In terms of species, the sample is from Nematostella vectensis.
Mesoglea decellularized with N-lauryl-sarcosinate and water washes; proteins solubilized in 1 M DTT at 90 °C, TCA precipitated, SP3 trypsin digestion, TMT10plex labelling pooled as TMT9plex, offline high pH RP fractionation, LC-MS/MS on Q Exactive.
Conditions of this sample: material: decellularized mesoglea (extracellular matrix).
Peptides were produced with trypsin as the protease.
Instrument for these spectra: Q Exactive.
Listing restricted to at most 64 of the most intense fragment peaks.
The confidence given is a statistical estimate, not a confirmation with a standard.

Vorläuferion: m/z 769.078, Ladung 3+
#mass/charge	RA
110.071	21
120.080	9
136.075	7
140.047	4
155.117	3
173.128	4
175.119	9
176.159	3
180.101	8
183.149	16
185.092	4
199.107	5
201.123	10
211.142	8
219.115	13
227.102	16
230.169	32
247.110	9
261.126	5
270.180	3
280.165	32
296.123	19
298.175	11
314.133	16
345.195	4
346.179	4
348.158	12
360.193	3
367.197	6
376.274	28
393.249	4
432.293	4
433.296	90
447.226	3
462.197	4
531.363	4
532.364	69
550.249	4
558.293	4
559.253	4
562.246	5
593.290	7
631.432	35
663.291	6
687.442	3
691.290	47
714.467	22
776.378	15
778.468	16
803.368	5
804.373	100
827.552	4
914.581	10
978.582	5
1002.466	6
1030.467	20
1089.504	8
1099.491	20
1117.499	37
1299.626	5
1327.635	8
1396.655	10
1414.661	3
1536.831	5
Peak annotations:
* 173.13 = internal IS-CO
* 183.15 = internal LP-CO
* 185.09 = internal SP
* 199.11 = internal PE-CO
* 201.12 = internal IS
* 211.14 = internal LP
* 219.12 = internal M[Oxidation]V-CO
* 227.10 = internal PE
* 230.17 = cleaved tag
* 247.11 = internal M[Oxidation]V
* 261.13 = internal IM[Oxidation]
* 280.17 = internal SPI-H2O
* 296.12 = internal PES-H2O
* 298.18 = internal SPI
* 314.13 = internal PES
* 345.20 = b1
* 346.18 = internal M[Oxidation]VV
* 348.16 = internal SIM[Oxidation]
* 360.19 = internal IM[Oxidation]V
* 376.27 = y1
* 433.30 = y2
* 447.23 = internal SIM[Oxidation]V
* 532.36 = y3
* 558.29 = internal PISIM[Oxidation]
* 562.25 = b3
* 631.43 = y4
* 663.29 = a4
* 691.29 = b4
* 714.47 = y5-CH4SO
* 776.38 = a5
* 778.47 = y5
* 804.37 = b5
* 827.55 = y6-CH4SO
* 914.58 = y7-CH4SO
* 978.58 = y7
* 1002.47 = a7
* 1030.47 = b7
* 1089.50 = a8
* 1099.49 = b8-H2O
* 1117.50 = b8
* 1327.64 = b10
* 1396.66 = b11-H2O
* 1414.66 = b11
Likeliest peptide: [TMT6plex]-DGC[Carbamidomethyl]ELPESPISIM[Oxidation]VVGK[TMT6plex]
Confidence: secure, 99%
Modified residues: a TMT 6/10/11-plex tag on the N-terminus, carbamidomethylation on C3, oxidation on M13 and a TMT 6/10/11-plex tag on K17; Molecular formula: C94[13C]8H171N21[15N]2O32S2; Calculated mass: 2304.2111 Da; Backbone bonds with an ion: 13 of 16; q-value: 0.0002; Order not shown by the fragments: G2-C3, P6-E7, P9-I10